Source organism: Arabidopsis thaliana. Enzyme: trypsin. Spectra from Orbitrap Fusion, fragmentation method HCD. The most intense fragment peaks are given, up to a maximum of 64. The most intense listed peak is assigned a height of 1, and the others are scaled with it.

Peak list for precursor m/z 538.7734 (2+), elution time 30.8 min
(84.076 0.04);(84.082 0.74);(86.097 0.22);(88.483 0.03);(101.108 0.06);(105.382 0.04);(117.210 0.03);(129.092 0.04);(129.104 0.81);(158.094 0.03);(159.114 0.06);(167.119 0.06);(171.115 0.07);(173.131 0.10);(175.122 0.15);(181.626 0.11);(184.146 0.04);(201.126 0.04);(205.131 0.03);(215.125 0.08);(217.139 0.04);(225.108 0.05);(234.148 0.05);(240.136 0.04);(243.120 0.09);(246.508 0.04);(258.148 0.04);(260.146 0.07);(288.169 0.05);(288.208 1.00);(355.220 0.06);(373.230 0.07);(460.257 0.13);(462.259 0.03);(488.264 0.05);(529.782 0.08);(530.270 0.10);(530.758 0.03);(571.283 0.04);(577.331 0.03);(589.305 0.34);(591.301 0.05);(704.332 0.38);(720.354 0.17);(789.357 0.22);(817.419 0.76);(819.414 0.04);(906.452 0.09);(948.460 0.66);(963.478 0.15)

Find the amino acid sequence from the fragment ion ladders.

Taking the precursor at m/z 538.7734 with its charge of 2+, we get a neutral mass of 1075.532 Da.

y-ion ladder, read starting at the C-terminus, from H2O plus a proton (19.018):
y1 175.122: +156.104 = R
y2 288.208: +113.086 = L/I
y4 460.257: +172.049 = perhaps D + G (order unknown)
y5 589.305: +129.048 = E
y6 704.332: +115.027 = D
y7 817.419: +113.087 = L/I
y8 948.460: +131.041 = M
From the end of the y ladder to the whole peptide (MH+): 128.08 = K

Take a proton (1.007) as the start and read the b series from the N-terminus:
b2 260.146: +259.139 = perhaps K + M (order unknown)
b3 373.230: +113.084 = L/I
b4 488.264: +115.034 = D
b ion 789.357: +301.093 = perhaps D + W (order unknown)
From the end of the b ladder to the whole peptide (MH+, less water): 269.17 = perhaps L/I + R (order unknown)

These steps get as far as KMLDE<gap 172.049>LR, leaving the gaps open. L = Leu or Ile.

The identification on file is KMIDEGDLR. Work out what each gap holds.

GD weighs 172.048, for the gap of 172.049.
The whole peptide comes to 1075.533 Da, against 1075.532 measured.

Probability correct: 0.99
What each peak is: [(175.12, "y1"), (288.21, "y2"), (460.26, "y4"), (589.31, "y5"), (704.33, "y6"), (817.42, "y7"), (948.46, "y8"), (260.15, "b2"), (373.23, "b3"), (488.26, "b4"), (789.36, "b7"), (158.09, "y1-NH3"), (243.12, "b2-NH3"), (355.22, "b3-H2O"), (101.11, "a1"), (529.78, "precursor-H2O++"), (530.27, "precursor-NH3++"), (84.08, "imm(K-NH3)"), (86.10, "imm(L/I)")]